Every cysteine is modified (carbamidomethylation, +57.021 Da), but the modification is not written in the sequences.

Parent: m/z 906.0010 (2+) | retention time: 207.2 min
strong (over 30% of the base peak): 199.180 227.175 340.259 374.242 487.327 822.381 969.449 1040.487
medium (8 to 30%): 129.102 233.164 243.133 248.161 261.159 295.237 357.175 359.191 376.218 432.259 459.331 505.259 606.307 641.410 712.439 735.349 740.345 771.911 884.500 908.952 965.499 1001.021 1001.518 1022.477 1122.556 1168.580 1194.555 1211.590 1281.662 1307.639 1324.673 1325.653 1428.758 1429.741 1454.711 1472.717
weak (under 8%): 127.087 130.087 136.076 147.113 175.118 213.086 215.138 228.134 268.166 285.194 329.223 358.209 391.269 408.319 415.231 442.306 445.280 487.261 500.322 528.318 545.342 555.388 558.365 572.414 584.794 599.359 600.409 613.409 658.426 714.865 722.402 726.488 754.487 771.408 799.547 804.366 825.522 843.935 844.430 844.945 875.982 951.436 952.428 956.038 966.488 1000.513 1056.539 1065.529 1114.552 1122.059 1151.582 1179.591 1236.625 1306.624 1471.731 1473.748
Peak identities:
  147.113 y1 +K
  248.161 y2 +T
  376.218 y3 +Q
  505.259 y4 +E
  606.307 y5 +T
  735.349 y6 +E
  822.381 y7 +S
  969.449 y8 +F
  1040.487 y9 +A
  1211.590 y10 +K(carb)
  1324.673 y11 +L
  1471.731 y12 +F
  227.175 b2 +LL
  340.259 b3 +L
  487.327 b4 +F
  600.409 b5 +L
  129.102 y1-H2O
  130.087 y1-NH3
  358.209 y3-H2O
  359.191 y3-NH3
  804.366 y7-H2O
  951.436 y8-H2O
  952.428 y8-NH3
  1022.477 y9-H2O
  1194.555 y10-NH3
  1307.639 y11-NH3
  1454.711 y12-NH3
  754.487 b6-NH3
  825.522 b7-NH3
  199.180 a2
  459.331 a4
  572.414 a5
  233.164 int(LF-CO)
  261.159 int(LF)
  374.242 int(LLF)
  432.259 int(FLK(carb))
  545.342 int(LFLK(carb))
Ranking: {"LLLFLK(carb)AFSETEQTK": "99%"}
Modified residues: carbamylation on K6
Error: -0.1 ppm
Backbone bonds with an ion: 13 of 14
From protein: eIF5-mimic protein 1 (BZW2, Q9Y6E2)
Residues: 136-150
Residues whose order the peaks leave open: none

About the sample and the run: Derived from Homo sapiens. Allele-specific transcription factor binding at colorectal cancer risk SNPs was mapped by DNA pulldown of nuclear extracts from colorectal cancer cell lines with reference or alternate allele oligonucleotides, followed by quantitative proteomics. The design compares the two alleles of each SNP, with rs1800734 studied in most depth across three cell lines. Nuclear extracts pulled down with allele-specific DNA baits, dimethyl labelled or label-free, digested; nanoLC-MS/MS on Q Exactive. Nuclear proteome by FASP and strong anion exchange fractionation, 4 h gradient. Sample conditions: strain: LoVo. Digestion enzyme: trypsin. MS/MS fragmentation: HCD.